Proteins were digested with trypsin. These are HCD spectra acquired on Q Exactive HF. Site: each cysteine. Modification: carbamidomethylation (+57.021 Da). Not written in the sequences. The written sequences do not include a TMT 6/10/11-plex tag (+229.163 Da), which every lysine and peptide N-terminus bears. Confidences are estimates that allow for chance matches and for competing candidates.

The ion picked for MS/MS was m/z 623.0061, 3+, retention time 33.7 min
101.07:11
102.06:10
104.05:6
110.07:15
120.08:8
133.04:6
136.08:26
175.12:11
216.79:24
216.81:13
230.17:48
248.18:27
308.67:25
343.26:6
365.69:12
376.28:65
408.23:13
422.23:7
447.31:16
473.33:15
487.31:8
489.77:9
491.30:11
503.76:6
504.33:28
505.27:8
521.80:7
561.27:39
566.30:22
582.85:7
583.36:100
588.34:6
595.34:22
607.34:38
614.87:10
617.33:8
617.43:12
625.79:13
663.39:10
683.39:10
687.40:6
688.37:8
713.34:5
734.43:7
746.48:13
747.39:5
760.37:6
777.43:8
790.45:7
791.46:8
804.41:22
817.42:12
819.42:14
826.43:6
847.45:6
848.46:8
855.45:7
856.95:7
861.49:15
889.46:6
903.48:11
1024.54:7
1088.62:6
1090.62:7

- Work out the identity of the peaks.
  376.28 (y1+); 230.17 (intact tag); 561.27 (b7++); 504.33 (y2+); 136.08 (Y immonium); 308.67 (b3++); 861.49 (y5+); 625.79 (b8++); 365.69 (b4++); 101.07 (Q immonium); 102.06 (E immonium); 617.33 (precursor-NH3+++); 487.31 (y2-NH3+); 1024.54 (y6+); 422.23 (b5++); 826.43 (b5-NH3+); 588.34 (a3+); 503.76 (b6++); 713.34 (b4-NH3+)

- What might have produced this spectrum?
  #1 RN[+0.9840]DNIYDELQK (prob. 95%)

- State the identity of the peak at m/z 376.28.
  What appears at m/z 376.28 is y1+, namely the last residue (K), charge 1+.

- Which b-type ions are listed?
  b3, b4, b5, b6, b7 and b8.